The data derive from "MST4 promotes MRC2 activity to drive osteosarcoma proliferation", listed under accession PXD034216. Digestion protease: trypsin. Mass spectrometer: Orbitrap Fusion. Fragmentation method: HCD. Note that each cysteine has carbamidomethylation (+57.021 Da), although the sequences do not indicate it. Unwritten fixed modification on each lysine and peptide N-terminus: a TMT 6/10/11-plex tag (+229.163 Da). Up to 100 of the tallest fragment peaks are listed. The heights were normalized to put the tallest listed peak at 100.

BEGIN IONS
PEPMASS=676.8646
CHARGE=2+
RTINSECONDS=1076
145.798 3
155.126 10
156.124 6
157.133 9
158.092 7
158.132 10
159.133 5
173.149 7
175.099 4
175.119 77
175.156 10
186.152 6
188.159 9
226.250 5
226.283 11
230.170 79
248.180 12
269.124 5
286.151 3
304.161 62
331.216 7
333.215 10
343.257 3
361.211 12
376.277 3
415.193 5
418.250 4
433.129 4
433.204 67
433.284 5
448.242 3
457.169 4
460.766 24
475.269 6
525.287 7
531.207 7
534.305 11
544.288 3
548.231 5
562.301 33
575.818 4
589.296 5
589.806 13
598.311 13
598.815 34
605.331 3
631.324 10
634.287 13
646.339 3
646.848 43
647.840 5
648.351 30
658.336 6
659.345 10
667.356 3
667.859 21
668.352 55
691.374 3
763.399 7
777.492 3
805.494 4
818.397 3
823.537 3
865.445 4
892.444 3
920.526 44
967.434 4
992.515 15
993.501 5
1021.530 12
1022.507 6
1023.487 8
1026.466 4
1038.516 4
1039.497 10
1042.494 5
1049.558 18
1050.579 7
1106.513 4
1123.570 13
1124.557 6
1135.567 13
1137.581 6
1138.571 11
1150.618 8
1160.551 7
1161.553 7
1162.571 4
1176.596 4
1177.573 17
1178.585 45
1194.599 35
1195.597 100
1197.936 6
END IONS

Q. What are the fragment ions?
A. 175.119: y1; 304.161: y2; 433.204: y3; 548.231: y4; 992.515: y6; 361.211: b1; 448.242: b2; 805.494: b3; 920.526: b4; 460.766: b4(2+); 1049.558: b5; 525.287: b5(2+); 589.806: b6(2+); 158.092: y1-NH3; 286.151: y2-H2O; 415.193: y3-H2O; 531.207: y4-NH3; 333.215: a1; 667.859: p-H2O(2+); 668.352: p-NH3(2+); 230.170: intact tag

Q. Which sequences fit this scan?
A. MSKDEER
Reliability: almost certain, 99%

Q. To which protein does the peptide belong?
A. Nuclear factor 1 X-type (NFIX, Q14938), residues 48 to 54 (not unique: other genes encoding it, 2).

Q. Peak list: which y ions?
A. y1, y2, y3, y4 and y6.

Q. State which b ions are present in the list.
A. b1, b2, b3, b4, b5 and b6.